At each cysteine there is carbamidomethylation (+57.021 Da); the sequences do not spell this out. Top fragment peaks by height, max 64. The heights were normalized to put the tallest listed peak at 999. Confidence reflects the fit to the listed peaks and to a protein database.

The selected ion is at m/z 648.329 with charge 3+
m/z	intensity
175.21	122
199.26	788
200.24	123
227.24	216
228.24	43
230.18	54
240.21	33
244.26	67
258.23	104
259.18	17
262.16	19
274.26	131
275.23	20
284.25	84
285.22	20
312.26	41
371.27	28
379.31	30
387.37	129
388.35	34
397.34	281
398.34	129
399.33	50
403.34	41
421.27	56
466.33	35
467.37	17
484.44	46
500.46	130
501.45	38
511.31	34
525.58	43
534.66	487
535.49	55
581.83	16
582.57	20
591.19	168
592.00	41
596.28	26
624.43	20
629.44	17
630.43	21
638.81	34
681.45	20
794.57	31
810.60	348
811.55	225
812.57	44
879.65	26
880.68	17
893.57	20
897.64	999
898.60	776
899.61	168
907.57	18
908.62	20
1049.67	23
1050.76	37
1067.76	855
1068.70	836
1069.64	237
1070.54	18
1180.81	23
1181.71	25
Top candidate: EPSMHLNLFPLM(ox)EQLK
Assignment confidence: 45%
Also possible: another sequence or form [55%]
Observed mass: 1941.965 Da
Ions assigned:
199.26: a2
227.24: b2
371.27: y3-NH3
500.46: y12 3+ or y4-NH3
511.31: y8 2+

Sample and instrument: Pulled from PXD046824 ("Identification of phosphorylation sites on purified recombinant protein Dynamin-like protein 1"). Organism: Homo sapiens. Sample conditions: material: purified recombinant Drp1 protein; extract: in-gel trypsin digest. The spectra were recorded on Orbitrap Fusion. Fragment tolerance: 0.5 m/z.